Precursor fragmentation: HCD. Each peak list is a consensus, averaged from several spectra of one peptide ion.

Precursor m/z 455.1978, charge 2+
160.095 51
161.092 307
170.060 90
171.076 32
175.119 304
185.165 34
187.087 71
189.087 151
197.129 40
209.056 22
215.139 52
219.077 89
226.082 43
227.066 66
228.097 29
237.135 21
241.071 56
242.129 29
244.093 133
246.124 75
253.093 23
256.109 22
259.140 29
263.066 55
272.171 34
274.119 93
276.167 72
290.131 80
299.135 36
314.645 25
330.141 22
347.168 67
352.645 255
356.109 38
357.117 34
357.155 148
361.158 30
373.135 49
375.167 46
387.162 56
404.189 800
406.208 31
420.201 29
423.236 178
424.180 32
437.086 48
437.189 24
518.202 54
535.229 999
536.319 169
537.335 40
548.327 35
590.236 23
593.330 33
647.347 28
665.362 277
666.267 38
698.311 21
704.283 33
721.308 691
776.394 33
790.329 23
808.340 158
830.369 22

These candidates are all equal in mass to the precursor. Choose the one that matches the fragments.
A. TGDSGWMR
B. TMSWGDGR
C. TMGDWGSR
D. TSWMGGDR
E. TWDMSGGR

Option: D; peptide: TSWMGGDR. Matches (b and y ions) = 2 for A, 4 for B, 2 for C, 9 for D and 2 for E.

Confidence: 99%
Ion assignments:
a2: 161.092
b2-H2O: 171.076
y1: 175.119
b2: 189.087
int. SW-CO: 246.124
int. SW-H2O: 256.109
int. SW: 274.119
y3-NH3: 330.141
y3: 347.168
y6-NH3^2: 352.645
b3-H2O: 357.155
y6^2: 361.158
b3: 375.167
y4-NH3: 387.162
y4: 404.189
y5-NH3: 518.202
y5: 535.229
y6-NH3: 704.283
y6: 721.308
y7-H2O: 790.329
y7: 808.340